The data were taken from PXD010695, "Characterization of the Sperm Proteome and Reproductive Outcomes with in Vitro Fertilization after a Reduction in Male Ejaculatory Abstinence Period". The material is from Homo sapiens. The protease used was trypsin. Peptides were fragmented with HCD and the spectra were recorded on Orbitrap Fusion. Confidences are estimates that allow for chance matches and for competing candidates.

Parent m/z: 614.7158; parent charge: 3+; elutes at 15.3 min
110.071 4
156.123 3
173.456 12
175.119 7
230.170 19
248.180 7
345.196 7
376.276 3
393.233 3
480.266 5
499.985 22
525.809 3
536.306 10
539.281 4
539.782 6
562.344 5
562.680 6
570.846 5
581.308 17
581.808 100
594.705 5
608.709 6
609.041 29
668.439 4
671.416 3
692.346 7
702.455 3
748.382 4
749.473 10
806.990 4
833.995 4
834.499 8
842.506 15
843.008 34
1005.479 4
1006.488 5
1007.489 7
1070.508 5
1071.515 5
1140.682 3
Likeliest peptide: (tmt)-DK(tmt)PHNIFK(tmt)R, probability 99%
Chemical formula: C76[13C]12H143N20[15N]3O19; Mass error: +0.6 ppm; Matched intensity: 28%; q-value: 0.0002; Source protein: DnaJ homolog subfamily B member 1 (DNAJB1, P25685); Location: 241-249; Species: Homo sapiens; Measured neutral mass: 1841.126 Da; Residues the ladder does not order: P3-N5, I6-K8
Peak labels:
110.071 4 imm. H
156.123 3 unknown
173.456 12 unknown
175.119 7 y1
230.170 19 tag ion
248.180 7 unknown
345.196 7 b1
376.276 3 unknown
393.233 3 unknown
480.266 5 unknown
499.985 22 y8(3+)
525.809 3 b5(2+)
536.306 10 unknown
539.281 4 unknown
539.782 6 unknown
562.344 5 unknown
562.680 6 unknown
570.846 5 y7(2+)
581.308 17 unknown
581.808 100 unknown
594.705 5 unknown
608.709 6 p-H2O(3+)
609.041 29 p-NH3(3+)
668.439 4 unknown
671.416 3 unknown
692.346 7 unknown
702.455 3 b2
748.382 4 unknown
749.473 10 y8(2+)
806.990 4 unknown
833.995 4 unknown
834.499 8 unknown
842.506 15 unknown
843.008 34 unknown
1005.479 4 unknown
1006.488 5 unknown
1007.489 7 unknown
1070.508 5 unknown
1071.515 5 unknown
1140.682 3 y7